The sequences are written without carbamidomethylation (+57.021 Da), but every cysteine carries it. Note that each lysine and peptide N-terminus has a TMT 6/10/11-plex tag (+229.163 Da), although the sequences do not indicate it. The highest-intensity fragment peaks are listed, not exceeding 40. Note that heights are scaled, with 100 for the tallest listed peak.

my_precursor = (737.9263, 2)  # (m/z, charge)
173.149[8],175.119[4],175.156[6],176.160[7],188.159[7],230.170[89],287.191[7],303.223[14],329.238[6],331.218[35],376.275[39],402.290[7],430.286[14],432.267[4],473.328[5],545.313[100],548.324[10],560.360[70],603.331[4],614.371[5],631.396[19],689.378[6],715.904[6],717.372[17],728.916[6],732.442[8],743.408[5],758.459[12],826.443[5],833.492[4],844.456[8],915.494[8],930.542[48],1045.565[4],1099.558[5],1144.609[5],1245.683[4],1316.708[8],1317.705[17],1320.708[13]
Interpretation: TVDPTTAPSK
Estimated probability: 0.99
Modified residues: only the fixed ones
Molecular formula: C59[13C]8H113N13[15N]2O21
Monoisotopic mass: 1473.8445 Da
Mass error: -4.3 ppm
Explained intensity: 75%
Species: Mus musculus
Observed mass: 1473.838 Da
Residues the ladder does not order: P8-S9
Assignments: 230.17 = intact tag | 303.22 = a1 | 331.22 = b1 | 376.28 = y1 | 402.29 = a2 | 430.29 = b2 | 545.31 = b3 | 560.36 = y3 | 614.37 = y4-NH3 | 631.40 = y4 | 728.92 = p-H2O++ | 732.44 = y5 | 743.41 = b5 | 826.44 = b6-H2O | 833.49 = y6 | 844.46 = b6 | 915.49 = b7 | 930.54 = y7 | 1045.57 = y8

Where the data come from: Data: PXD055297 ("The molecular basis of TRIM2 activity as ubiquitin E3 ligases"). Species listed for the study: Homo sapiens and Mus musculus. The sample: method: TMT isobaric labelling, high pH reversed-phase fractionation, nanoLC-MS/MS DDA; fraction: fraction 10. The proteins were cleaved with trypsin. Spectra were acquired by HCD fragmentation.